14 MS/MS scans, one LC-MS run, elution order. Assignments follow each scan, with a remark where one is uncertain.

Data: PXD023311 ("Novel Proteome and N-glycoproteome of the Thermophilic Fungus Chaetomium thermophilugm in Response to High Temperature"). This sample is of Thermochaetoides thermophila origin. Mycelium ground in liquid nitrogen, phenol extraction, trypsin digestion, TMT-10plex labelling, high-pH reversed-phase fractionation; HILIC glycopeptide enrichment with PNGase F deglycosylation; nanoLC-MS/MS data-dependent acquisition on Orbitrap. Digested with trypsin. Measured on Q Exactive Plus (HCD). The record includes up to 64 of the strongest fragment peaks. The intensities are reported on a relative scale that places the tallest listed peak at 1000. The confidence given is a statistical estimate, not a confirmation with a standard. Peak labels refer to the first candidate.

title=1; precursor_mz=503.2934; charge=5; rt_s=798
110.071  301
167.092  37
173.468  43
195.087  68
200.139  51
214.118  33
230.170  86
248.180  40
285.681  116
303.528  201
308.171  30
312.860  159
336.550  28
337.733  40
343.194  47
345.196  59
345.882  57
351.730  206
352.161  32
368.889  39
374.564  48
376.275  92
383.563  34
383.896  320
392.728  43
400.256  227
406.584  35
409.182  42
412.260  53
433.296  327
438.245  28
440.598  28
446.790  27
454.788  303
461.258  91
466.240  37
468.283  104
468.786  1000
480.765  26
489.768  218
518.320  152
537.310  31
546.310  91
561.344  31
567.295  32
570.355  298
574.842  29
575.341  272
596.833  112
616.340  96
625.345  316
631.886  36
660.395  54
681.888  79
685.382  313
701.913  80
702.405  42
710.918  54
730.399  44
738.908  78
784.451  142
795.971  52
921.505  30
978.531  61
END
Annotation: 376.275 = y1 +K(+229.16), 433.296 = y2 +G, 570.355 = y3 +H, 285.681 = y3²⁺, 685.382 = y4 +D, 343.194 = y4²⁺, 784.451 = y5 +V, 392.728 = y5²⁺, 921.505 = y6 +H, 461.258 = y6²⁺, 978.531 = y7 +G, 489.768 = y7²⁺, 546.310 = y8²⁺ +I, 596.833 = y9²⁺ +T, 625.345 = y10²⁺ +G, 681.888 = y11²⁺ +I, 738.908 = y12²⁺ +N, 345.196 = b1 +(+229.16)-D, 351.730 = b2²⁺ +K(+229.16), 400.256 = b3²⁺ +P, 468.786 = b4²⁺ +H, 312.860 = b4³⁺, 518.320 = b5²⁺ +V, 345.882 = b5³⁺, 575.341 = b6²⁺ +N, 383.896 = b6³⁺, 631.886 = b7²⁺ +I, 660.395 = b8²⁺ +G, 440.598 = b8³⁺, 710.918 = b9²⁺ +T, 795.971 = b11²⁺ +IG, 480.765 = y7-H2O²⁺, 537.310 = y8-H2O²⁺, 616.340 = y10-H2O²⁺, 730.399 = y12-NH3²⁺, 701.913 = b9-H2O²⁺, 702.405 = b9-NH3²⁺, 167.092 = internal GH-CO, 195.087 = internal GH, 214.118 = internal VN, 308.171 = internal IGH, 352.161 = internal HVD, 409.182 = internal GHVD, 110.071 = immonium H, 230.170 = tag ion
Ranking:
1. (+229.16)-DK(+229.16)PHVNIGTIGHVDHGK(+229.16) at M+1 (confidence 99%)
Bonds covered: 16 of 16
Observed mass: 2511.431 Da (M+1 peak)

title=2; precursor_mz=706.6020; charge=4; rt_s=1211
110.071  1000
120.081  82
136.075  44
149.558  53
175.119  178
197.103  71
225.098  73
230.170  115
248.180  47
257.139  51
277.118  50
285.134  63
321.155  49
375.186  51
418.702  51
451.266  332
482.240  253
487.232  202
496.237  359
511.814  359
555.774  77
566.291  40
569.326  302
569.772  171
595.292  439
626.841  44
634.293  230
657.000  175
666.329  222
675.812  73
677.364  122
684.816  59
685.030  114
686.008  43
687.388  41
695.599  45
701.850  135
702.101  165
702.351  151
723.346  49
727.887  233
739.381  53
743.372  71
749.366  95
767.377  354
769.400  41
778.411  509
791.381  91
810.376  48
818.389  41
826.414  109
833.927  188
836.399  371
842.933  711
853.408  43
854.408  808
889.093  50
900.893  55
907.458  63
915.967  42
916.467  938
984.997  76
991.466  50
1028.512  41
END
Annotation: 175.119 = y1 +R, 451.266 = y3 +IY, 566.291 = y4 +D, 511.814 = y6²⁺ +VK(+229.16), 569.326 = y7²⁺ +D, 626.841 = y8²⁺ +D, 677.364 = y9²⁺ +T, 727.887 = y10²⁺ +T, 778.411 = y11²⁺ +T, 842.933 = y12²⁺ +E, 916.467 = y13²⁺ +F, 984.997 = y14²⁺ +H, 657.000 = y14³⁺, 1028.512 = y15²⁺ +S, 686.008 = y15³⁺, 743.372 = y17³⁺ +AT, 595.292 = b3 +(+229.16)-SYD, 666.329 = b4 +A, 767.377 = b5 +T, 854.408 = b6 +S, 991.466 = b7 +H, 496.237 = b7²⁺, 569.772 = b8²⁺ +F, 634.293 = b9²⁺ +E, 684.816 = b10²⁺ +T, 900.893 = b14²⁺, 791.381 = b17³⁺ +VK(+229.16)D, 321.155 = y2-NH3, 769.400 = y11-H2O²⁺, 833.927 = y12-H2O²⁺, 907.458 = y13-H2O²⁺, 749.366 = b5-H2O, 836.399 = b6-H2O, 487.232 = b7-H2O²⁺, 675.812 = b10-H2O²⁺, 739.381 = a5, 826.414 = a6, 701.850 = precursor-H2O⁴⁺, 702.101 = precursor-NH3⁴⁺, 197.103 = internal SH-CO, 225.098 = internal SH, 257.139 = internal HF-CO, 277.118 = internal FE, 285.134 = internal HF, 687.388 = internal DDVK(+229.16), 110.071 = immonium H, 120.081 = immonium F, 136.075 = immonium Y, 230.170 = tag ion, 702.351 = precursor-NH3⁴⁺ isotope
Ranking:
1. (+229.16)-SYDATSHFETTTDDVK(+229.16)DIYR at M+1 (confidence 99%)
Bonds covered: 15 of 19
Observed mass: 2822.379 Da (M+1 peak)

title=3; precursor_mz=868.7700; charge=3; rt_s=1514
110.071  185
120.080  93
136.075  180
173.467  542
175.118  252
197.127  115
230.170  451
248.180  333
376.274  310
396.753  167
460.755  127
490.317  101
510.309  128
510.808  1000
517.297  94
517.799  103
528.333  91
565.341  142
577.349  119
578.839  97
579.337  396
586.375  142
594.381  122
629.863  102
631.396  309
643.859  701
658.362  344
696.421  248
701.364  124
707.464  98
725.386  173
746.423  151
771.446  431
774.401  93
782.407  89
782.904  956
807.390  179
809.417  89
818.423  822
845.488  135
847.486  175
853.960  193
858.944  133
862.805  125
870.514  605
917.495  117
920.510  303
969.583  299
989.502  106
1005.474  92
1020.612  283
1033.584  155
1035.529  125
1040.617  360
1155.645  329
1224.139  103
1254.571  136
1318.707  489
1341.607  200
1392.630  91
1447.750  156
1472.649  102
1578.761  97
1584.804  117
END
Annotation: 175.118 = y1 +R, 1254.571 = y12, 1341.607 = y13 +S, 1472.649 = y14 +M, 586.375 = b3 +(+229.16)-KDL, 920.510 = b6 +YGN, 460.755 = b6²⁺, 1033.584 = b7 +I, 517.297 = b7²⁺, 1447.750 = b12-NH3, 774.401 = b13-H2O²⁺, 136.075 = immonium Y, 230.170 = tag ion, 517.799 = b7²⁺ isotope
Ranking:
1. (+229.16)-KDLYGNIVMSGGTTMYPGLSDR (confidence 70%)
2. K(+229.16)DLYGNIVMSGGTTMYPGLSDR (confidence 20%)
Observed mass: 2603.288 Da

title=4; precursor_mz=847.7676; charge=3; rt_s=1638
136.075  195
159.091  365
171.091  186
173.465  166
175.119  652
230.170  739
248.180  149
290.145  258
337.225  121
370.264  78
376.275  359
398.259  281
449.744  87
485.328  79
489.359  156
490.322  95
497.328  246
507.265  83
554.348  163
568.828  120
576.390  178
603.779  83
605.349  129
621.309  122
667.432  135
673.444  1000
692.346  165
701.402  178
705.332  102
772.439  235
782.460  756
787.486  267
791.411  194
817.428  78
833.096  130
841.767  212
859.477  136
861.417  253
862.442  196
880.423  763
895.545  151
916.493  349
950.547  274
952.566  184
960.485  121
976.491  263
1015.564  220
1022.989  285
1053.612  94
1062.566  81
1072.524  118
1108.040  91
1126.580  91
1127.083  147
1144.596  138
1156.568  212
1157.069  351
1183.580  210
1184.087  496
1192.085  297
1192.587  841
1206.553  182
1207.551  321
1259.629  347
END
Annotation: 175.119 = y1 +R, 290.145 = y2 +D, 880.423 = y15²⁺, 1022.989 = y18²⁺ +GID, 1072.524 = y19²⁺ +V, 1108.040 = y20²⁺ +A, 398.259 = b2 +(+229.16)-PA, 497.328 = b3 +V, 554.348 = b4 +G, 667.432 = b5 +I, 782.460 = b6 +D, 895.545 = b7 +L, 952.566 = b8 +G, 1053.612 = b9 +T, 1126.580 = b19²⁺, 1184.087 = b20²⁺ +D, 705.332 = y5-NH3, 861.417 = y7-NH3, 960.485 = y8-NH3, 1207.551 = y10-NH3, 370.264 = a2, 841.767 = precursor-H2O³⁺, 136.075 = immonium Y, 230.170 = tag ion, 1127.083 = b19²⁺ isotope
Ranking:
1. (+229.16)-PAVGIDLGTTYSC(+57.02)VGVFREDR (confidence 99%)
Precursor error: -3.4 ppm
Bonds covered: 11 of 20
Observed mass: 2540.281 Da

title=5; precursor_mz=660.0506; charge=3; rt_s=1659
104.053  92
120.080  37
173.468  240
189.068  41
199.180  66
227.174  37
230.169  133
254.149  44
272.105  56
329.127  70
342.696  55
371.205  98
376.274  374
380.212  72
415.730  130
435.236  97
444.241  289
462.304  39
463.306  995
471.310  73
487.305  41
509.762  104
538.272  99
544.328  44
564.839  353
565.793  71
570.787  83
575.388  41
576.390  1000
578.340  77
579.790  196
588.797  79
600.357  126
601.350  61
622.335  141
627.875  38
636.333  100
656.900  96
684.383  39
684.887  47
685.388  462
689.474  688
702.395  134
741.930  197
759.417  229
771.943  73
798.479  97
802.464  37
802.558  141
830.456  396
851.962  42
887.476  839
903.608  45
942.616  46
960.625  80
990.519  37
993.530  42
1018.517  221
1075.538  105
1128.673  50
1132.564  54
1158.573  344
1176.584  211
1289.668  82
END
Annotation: 376.274 = y1 +K(+229.16), 463.306 = y2 +S, 576.390 = y3 +I, 689.474 = y4 +L, 802.558 = y5 +L, 903.608 = y6 +T, 960.625 = y7 +G, 487.305 = b3 +(+229.16)-SLG, 544.328 = b4 +G, 601.350 = b5 +G, 702.395 = b6 +T, 759.417 = b7 +G, 830.456 = b8 +A, 887.476 = b9 +G, 1018.517 = b10 +M, 1075.538 = b11 +G, 1176.584 = b12 +T, 1289.668 = b13 +L, 942.616 = y7-H2O, 684.383 = b6-H2O, 1158.573 = b12-H2O, 802.464 = a8, 990.519 = a10, 189.068 = internal GM, 199.180 = internal LL-CO, 227.174 = internal LL, 104.053 = immonium M, 230.169 = tag ion
Ranking:
1. (+229.16)-SLGGGTGAGMGTLLISK(+229.16) (confidence 99%)
Precursor error: -1.8 ppm
Bonds covered: 14 of 16
Observed mass: 1977.130 Da

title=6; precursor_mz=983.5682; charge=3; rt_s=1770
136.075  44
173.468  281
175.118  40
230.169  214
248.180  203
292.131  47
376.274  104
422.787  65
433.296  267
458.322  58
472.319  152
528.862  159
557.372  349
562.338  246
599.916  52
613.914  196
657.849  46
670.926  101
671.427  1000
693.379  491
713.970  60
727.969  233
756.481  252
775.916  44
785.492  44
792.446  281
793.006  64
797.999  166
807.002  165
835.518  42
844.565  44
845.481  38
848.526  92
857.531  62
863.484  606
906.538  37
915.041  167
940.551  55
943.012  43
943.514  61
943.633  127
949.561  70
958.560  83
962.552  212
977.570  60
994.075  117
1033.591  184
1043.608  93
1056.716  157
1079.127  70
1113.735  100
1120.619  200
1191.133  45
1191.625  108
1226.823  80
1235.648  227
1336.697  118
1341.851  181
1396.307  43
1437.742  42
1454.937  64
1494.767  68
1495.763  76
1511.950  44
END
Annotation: 376.274 = y1 +K(+229.16), 433.296 = y2 +G, 562.338 = y3 +E, 693.379 = y4 +M, 792.446 = y5 +V, 863.484 = y6 +A, 962.552 = y7 +V, 1033.591 = y8 +A, 1120.619 = y9 +S, 1235.648 = y10 +N(+0.98), 1336.697 = y11 +T, 1437.742 = y12 +T, 1494.767 = y13 +G, 844.565 = b4, 422.787 = b4²⁺, 943.633 = b5 +V, 472.319 = b5²⁺, 1056.716 = b6 +I, 528.862 = b6²⁺, 1113.735 = b7 +G, 557.372 = b7²⁺, 1226.823 = b8 +I, 613.914 = b8²⁺, 1341.851 = b9 +D, 671.427 = b9²⁺, 1454.937 = b10 +L, 727.969 = b10²⁺, 1511.950 = b11 +G, 756.481 = b11²⁺, 807.002 = b12²⁺ +T, 857.531 = b13²⁺ +T, 915.041 = b14²⁺ +N(+0.98), 958.560 = b15²⁺ +S, 994.075 = b16²⁺ +A, 1043.608 = b17²⁺ +V, 1079.127 = b18²⁺ +A, 845.481 = y6-H2O, 797.999 = b12-H2O²⁺, 848.526 = b13-H2O²⁺, 977.570 = precursor-H2O³⁺, 230.169 = tag ion, 1495.763 = y13 isotope
Ranking:
1. (+229.16)-VK(+229.16)GTVIGIDLGTTN(+0.98)SAVAVMEGK(+229.16) (confidence 98%)
Precursor error: -1.5 ppm
Bonds covered: 19 of 22
Observed mass: 2947.683 Da

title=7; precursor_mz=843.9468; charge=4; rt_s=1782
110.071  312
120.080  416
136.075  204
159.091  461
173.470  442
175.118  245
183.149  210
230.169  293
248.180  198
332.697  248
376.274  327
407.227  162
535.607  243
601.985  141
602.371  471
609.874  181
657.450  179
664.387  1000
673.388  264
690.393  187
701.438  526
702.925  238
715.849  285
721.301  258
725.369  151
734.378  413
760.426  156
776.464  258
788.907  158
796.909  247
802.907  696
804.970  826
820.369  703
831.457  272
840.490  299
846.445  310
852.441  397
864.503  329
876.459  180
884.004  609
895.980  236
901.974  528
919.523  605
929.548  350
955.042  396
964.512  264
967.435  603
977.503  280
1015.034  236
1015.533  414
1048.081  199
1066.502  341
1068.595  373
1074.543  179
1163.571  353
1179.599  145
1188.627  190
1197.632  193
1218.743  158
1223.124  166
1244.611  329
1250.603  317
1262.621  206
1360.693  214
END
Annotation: -
Ranking: unassigned
Observed mass: 3371.758 Da

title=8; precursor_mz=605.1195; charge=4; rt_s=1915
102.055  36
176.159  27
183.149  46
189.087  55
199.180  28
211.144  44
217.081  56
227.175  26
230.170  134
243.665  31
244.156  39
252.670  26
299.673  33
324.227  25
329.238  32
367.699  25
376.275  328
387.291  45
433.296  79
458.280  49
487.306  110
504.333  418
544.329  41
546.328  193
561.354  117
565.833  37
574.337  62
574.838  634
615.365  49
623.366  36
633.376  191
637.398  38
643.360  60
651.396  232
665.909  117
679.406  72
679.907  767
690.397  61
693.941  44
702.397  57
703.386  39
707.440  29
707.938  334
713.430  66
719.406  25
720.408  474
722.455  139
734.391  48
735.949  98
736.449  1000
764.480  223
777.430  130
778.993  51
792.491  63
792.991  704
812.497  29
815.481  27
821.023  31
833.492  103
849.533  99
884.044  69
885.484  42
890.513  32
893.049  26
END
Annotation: 376.275 = y1 +K(+229.16), 504.333 = y2 +Q, 252.670 = y2²⁺, 633.376 = y3 +E, 720.408 = y4 +S, 833.492 = y5 +L, 329.238 = b1 +(+229.16)-V, 458.280 = b2 +E, 574.838 = b5²⁺ +FE(+57.02)K(+229.16), 623.366 = b6²⁺ +P, 679.907 = b7²⁺ +L, 736.449 = b8²⁺ +I, 792.991 = b9²⁺ +L, 849.533 = b10²⁺ +L, 893.049 = b11²⁺ +S, 487.306 = y2-NH3, 244.156 = y2-NH3²⁺, 615.365 = y3-H2O, 702.397 = y4-H2O, 703.386 = y4-NH3, 815.481 = y5-H2O, 565.833 = b5-H2O²⁺, 884.044 = b11-H2O²⁺, 183.149 = internal PL-CO, 189.087 = internal SE-CO, 199.180 = internal LI-CO, 211.144 = internal PL, 217.081 = internal SE, 227.175 = internal LI, 324.227 = internal PLI, 544.329 = internal E(+57.02)K(+229.16), 102.055 = immonium E, 230.170 = tag ion
Ranking:
1. (+229.16)-VEFE(+57.02)K(+229.16)PLILLSEQK(+229.16) (confidence 35%)
Observed mass: 2416.449 Da

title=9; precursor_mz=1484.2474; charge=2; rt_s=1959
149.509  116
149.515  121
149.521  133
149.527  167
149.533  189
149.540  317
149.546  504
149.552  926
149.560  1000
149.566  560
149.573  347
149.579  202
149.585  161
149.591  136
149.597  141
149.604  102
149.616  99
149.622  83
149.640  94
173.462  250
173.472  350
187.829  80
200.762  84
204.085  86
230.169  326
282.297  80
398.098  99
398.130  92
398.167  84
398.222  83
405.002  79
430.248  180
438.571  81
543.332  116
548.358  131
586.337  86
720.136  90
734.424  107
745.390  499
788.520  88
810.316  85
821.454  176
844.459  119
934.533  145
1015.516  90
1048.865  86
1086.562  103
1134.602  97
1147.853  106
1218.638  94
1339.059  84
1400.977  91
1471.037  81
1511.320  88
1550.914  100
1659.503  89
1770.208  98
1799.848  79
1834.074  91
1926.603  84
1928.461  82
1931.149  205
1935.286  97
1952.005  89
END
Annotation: 548.358 = y3 +TAK(+229.16), 734.424 = y5 +GE, 821.454 = y6 +S, 934.533 = y7 +L, 430.248 = b2 +(+229.16)-AE, 543.332 = b3 +I, 745.390 = b5 +SD, 844.459 = b6 +V, 1015.516 = b8 +GN, 1086.562 = b9 +A, 230.169 = tag ion
Ranking:
1. (+229.16)-AEISDVGNAVVDGADC(+57.02)VMLSGETAK(+229.16) at M+1 (confidence 90%)
Bonds covered: 10 of 24
Observed mass: 2966.480 Da (M+1 peak)

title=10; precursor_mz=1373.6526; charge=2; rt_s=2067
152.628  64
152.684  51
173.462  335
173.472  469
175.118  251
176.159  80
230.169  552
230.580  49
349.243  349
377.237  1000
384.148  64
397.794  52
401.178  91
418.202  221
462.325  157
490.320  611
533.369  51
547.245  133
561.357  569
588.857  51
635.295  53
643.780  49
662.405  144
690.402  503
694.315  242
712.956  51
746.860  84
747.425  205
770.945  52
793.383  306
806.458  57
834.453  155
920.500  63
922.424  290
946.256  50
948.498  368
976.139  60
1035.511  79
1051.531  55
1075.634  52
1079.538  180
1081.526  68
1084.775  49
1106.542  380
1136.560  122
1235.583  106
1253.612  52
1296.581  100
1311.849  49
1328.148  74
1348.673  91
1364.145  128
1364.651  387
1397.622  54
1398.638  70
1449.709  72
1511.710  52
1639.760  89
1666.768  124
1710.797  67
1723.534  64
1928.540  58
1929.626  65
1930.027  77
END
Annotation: 175.118 = y1 +R, 418.202 = y3 +NE, 547.245 = y4 +E, 694.315 = y5 +F, 793.383 = y6 +V, 922.424 = y7 +E, 1035.511 = y8 +I, 1106.542 = y9 +A, 1235.583 = y10 +E, 1348.673 = y11 +L, 1449.709 = y12 +T, 1666.768 = y14 +GC(+57.02), 377.237 = b1 +(+229.16)-F, 490.320 = b2 +I, 561.357 = b3 +A, 690.402 = b4 +E, 747.425 = b5 +G, 834.453 = b6 +S, 948.498 = b7 +N, 1079.538 = b8 +M, 1136.560 = b9 +G, 1296.581 = b10 +C(+57.02), 1397.622 = b11 +T, 1639.760 = b13 +LE, 1710.797 = b14 +A, 401.178 = y3-NH3, 349.243 = a1, 462.325 = a2, 533.369 = a3, 662.405 = a4, 806.458 = a6, 920.500 = a7, 1364.145 = precursor-H2O²⁺, 1364.651 = precursor-NH3²⁺, 230.169 = tag ion
Ranking:
1. (+229.16)-FIAEGSNMGC(+57.02)TLEAIEVFENER at M+1 (confidence 99%)
Bonds covered: 20 of 21
Observed mass: 2745.291 Da (M+1 peak)

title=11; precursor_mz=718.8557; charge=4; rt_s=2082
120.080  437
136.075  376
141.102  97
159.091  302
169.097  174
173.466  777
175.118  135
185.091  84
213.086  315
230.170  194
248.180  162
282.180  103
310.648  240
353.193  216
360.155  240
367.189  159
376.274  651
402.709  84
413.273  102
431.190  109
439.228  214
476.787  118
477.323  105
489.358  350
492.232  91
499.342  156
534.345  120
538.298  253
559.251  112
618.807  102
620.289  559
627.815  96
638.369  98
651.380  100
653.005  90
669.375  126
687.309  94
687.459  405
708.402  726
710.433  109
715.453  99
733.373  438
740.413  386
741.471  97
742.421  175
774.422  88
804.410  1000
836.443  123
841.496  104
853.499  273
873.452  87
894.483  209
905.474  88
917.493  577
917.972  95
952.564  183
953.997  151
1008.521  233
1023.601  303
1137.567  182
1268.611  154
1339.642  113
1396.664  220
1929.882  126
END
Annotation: 175.118 = y1 +R, 439.228 = y3 +TY, 538.298 = y4 +V, 651.380 = y5 +L, 708.402 = y6 +G, 894.483 = y7 +W, 1008.521 = y8 +N, 1137.567 = y9 +E, 1268.611 = y10 +M, 1339.642 = y11 +A, 1396.664 = y12 +G, 492.232 = b2 +(+229.16)-M(+15.99)D, 620.289 = b3 +Q, 733.373 = b4 +I, 804.410 = b5 +A, 917.493 = b6 +I, 669.375 = b4-CH4SO, 740.413 = b5-CH4SO, 853.499 = b6-CH4SO, 185.091 = internal PD-CO, 213.086 = internal PD, 282.180 = internal AIP, 360.155 = internal PDF, 431.190 = internal PDFA, 559.251 = internal PDFAQ, 120.080 = immonium F, 136.075 = immonium Y, 159.091 = immonium W, 230.170 = tag ion
Ranking:
1. (+229.16)-M(+15.99)DQIAIPDFAQGAMENWGLVTYR at M+1 (confidence 99%)
Bonds covered: 16 of 22
Observed mass: 2871.394 Da (M+1 peak)

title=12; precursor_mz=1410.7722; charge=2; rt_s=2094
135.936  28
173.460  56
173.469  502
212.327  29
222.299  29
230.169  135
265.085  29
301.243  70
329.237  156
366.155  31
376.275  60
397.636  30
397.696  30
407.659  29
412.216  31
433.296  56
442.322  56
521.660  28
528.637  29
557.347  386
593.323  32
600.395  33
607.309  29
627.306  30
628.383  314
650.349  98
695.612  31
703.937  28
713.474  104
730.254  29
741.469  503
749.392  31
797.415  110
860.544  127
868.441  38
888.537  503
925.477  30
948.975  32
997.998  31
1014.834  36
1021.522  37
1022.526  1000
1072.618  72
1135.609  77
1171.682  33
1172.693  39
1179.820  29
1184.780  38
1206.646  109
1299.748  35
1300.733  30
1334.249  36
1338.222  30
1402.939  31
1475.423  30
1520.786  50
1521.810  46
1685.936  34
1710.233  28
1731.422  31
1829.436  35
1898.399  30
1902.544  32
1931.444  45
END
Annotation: 376.275 = y1 +K(+229.16), 433.296 = y2 +G, 593.323 = y3 +C(+57.02), 650.349 = y4 +G, 797.415 = y5 +F, 925.477 = y7 +GA, 1022.526 = y8 +P, 1135.609 = y9 +I, 1206.646 = y10 +A, 329.237 = b1 +(+229.16)-V, 442.322 = b2 +L, 557.347 = b3 +D, 628.383 = b4 +A, 741.469 = b5 +L, 888.537 = b6 +F, 1072.618 = b8 +PS, 1171.682 = b9 +V, 1300.733 = b10 +Q(+0.98), 1685.936 = b15, 301.243 = a1, 713.474 = a5, 860.544 = a6, 230.169 = tag ion, 1172.693 = b9 isotope
Ranking:
1. (+229.16)-VLDALFPSVQ(+0.98)GGTVAIPGAFGC(+57.02)GK(+229.16) (confidence 75%)
2. (+229.16)-VLDALFPSVQGGTVAIPGAFGC(+57.02)GK(+229.16) at M+1 (confidence 15%)
Observed mass: 2819.530 Da

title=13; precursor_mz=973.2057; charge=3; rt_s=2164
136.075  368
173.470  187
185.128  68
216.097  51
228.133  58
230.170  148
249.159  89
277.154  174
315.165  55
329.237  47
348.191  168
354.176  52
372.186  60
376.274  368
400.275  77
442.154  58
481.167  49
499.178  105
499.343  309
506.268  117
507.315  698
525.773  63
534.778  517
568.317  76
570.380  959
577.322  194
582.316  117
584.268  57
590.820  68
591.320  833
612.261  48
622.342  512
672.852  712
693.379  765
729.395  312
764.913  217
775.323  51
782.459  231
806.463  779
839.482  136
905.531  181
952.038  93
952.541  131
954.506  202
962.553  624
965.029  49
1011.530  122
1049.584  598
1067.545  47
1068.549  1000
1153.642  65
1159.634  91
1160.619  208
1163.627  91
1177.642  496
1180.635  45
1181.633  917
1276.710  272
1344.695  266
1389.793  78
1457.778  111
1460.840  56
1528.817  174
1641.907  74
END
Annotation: 376.274 = y1 +K(+229.16), 507.315 = y2 +M, 622.342 = y3 +D, 693.379 = y4 +A, 806.463 = y5 +L, 905.531 = y6 +V, 962.553 = y7 +G, 1049.584 = y8 +S, 1177.642 = y9 +Q, 1276.710 = y10 +V, 1389.793 = y11 +L, 1460.840 = y12 +A, 329.237 = b1 +(+229.16)-V, 400.275 = b2 +A, 499.343 = b3 +V, 570.380 = b4 +A, 782.459 = b6 +PD, 839.482 = b7 +G, 954.506 = b8 +N(+0.98), 1011.530 = b9 +G, 1068.549 = b10 +G, 1181.633 = b11 +I, 1344.695 = b12 +Y, 1457.778 = b13 +L, 1528.817 = b14 +A, 1641.907 = b15 +L, 1159.634 = y9-H2O, 1160.619 = y9-NH3, 1163.627 = b11-H2O, 1153.642 = a11, 185.128 = internal LA, 216.097 = internal QS, 228.133 = internal VQ, 249.159 = internal IY-CO, 277.154 = internal IY, 315.165 = internal VQS, 348.191 = internal YLA, 372.186 = internal VQSG, 442.154 = internal PDGN(+0.98)G, 499.178 = internal PDGN(+0.98)GG, 136.075 = immonium Y, 230.170 = tag ion
Ranking:
1. (+229.16)-VAVAPDGN(+0.98)GGIYLALVQSGVLADMK(+229.16) (confidence 99%)
Precursor error: -2.9 ppm
Bonds covered: 23 of 24
Observed mass: 2916.595 Da

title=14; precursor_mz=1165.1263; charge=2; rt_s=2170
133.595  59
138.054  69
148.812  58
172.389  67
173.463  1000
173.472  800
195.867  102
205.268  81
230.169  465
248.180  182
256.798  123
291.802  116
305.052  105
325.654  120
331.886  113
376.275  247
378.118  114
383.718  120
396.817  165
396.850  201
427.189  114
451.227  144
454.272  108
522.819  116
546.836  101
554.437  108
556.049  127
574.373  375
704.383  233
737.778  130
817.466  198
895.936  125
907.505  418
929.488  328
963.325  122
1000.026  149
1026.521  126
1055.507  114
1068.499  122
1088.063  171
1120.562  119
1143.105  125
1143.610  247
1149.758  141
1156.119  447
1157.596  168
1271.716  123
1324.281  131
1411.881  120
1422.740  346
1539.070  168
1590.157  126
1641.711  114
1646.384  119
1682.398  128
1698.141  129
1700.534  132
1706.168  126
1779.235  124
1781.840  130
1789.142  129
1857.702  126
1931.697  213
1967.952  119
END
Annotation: 376.275 = y1 +K(+229.16), 574.373 = y3 +PT, 907.505 = y6 +GFE, 1157.596 = y8 +LD(+21.98), 1000.026 = y15²⁺, 704.383 = b4, 817.466 = b5 +L, 1422.740 = b10, 1156.119 = precursor-H2O²⁺, 230.169 = tag ion
Ranking:
1. (+229.16)-TMLELLNQLDGFEPTK(+229.16) with a sodium ion in place of a proton (+21.982 Da); the site is not settled (confidence 40%)
Observed mass: 2328.238 Da